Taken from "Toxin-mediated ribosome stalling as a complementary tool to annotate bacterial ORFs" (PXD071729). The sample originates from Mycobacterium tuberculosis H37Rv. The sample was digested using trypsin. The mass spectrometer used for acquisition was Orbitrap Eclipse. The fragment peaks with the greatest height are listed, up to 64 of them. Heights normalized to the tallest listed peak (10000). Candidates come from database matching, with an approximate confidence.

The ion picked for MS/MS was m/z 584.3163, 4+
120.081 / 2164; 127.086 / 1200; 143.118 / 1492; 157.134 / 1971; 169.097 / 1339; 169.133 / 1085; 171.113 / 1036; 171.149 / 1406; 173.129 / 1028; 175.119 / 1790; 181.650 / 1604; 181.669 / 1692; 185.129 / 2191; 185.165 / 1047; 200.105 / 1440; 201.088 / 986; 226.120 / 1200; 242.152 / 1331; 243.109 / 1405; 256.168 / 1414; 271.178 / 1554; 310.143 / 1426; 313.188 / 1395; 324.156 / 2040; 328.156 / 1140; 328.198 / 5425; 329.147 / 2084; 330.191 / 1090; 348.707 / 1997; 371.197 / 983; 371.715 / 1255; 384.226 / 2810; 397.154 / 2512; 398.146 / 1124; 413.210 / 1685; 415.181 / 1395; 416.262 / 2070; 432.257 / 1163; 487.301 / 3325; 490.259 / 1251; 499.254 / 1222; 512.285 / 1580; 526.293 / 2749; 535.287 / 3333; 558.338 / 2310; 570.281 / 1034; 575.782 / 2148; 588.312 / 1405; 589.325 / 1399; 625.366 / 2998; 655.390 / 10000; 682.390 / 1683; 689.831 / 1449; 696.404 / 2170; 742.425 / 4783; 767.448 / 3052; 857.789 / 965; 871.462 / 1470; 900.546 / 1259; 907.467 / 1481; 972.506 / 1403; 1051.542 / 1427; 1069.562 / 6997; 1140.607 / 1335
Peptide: IAAAAGAVAAVAEQAPTESPAAAAVR
Certainty: confident
Modifications: none
Theoretical neutral mass: 2333.2339 Da
Bonds covered: 16 of 25
From protein: Protein PafC (pafC, P9WIL9)
Residues: 118-143
Organism: Mycobacterium tuberculosis
Precursor neutral mass: 2333.236 Da
Order not fixed by the main ion series: I1-A2, A4-A7, V11-Q14, A23-V25
Fragment assignments: 143.118 is int. AV-CO, 157.134 is a2, 169.097 is int. AP, 171.113 is int. AV, 175.119 is y1, 185.129 is b2, 200.105 is int. QA, 201.088 is int. AE, 242.152 is int. AVA, 256.168 is b3, 313.188 is int. AVAA, 328.198 is y7^2, 329.147 is int. AEQ, 371.715 is y8^2, 415.181 is int. PTES, 416.262 is y4, 487.301 is y5, 526.293 is b7, 535.287 is y11^2, 558.338 is y6, 625.366 is b8, 655.390 is y7, 696.404 is b9, 742.425 is y8, 767.448 is b10, 871.462 is y9, 972.506 is y10, 1051.542 is y11-H2O, 1069.562 is y11, 1140.607 is y12